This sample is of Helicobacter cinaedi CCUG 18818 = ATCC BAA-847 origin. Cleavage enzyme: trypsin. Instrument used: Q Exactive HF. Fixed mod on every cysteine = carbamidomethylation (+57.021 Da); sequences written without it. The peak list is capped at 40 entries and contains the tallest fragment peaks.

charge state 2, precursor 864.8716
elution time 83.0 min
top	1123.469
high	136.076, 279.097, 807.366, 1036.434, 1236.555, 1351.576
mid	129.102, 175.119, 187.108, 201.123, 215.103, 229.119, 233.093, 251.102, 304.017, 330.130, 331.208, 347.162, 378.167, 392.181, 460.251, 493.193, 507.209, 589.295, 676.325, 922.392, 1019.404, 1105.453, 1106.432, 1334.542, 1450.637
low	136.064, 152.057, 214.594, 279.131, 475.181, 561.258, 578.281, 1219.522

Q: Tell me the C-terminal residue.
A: That is arginine (R).

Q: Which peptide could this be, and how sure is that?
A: YDVDLSNDMSEEGVR (very high)

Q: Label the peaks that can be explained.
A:
175.119  y1 +R
331.208  y3 +GV
460.251  y4 +E
589.295  y5 +E
676.325  y6 +S
1036.434  y9 +NDM
1123.469  y10 +S
1236.555  y11 +L
1351.576  y12 +D
1450.637  y13 +V
279.097  b2 +YD
378.167  b3 +V
493.193  b4 +D
807.366  b7 +LSN
922.392  b8 +D
1019.404  y9-NH3
1105.453  y10-H2O
1106.432  y10-NH3
1219.522  y11-NH3
1334.542  y12-NH3
475.181  b4-H2O
251.102  a2
187.108  internal DV-CO
201.123  internal LS
215.103  internal DV
229.119  internal DL
330.130  internal DVD
136.076  imm Y

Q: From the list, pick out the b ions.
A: b2, b3, b4, b7 and b8.

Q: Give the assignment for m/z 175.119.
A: m/z 175.119 is assigned as y1, that is, the last residue (R), charge 1+.

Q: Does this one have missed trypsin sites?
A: No site was missed.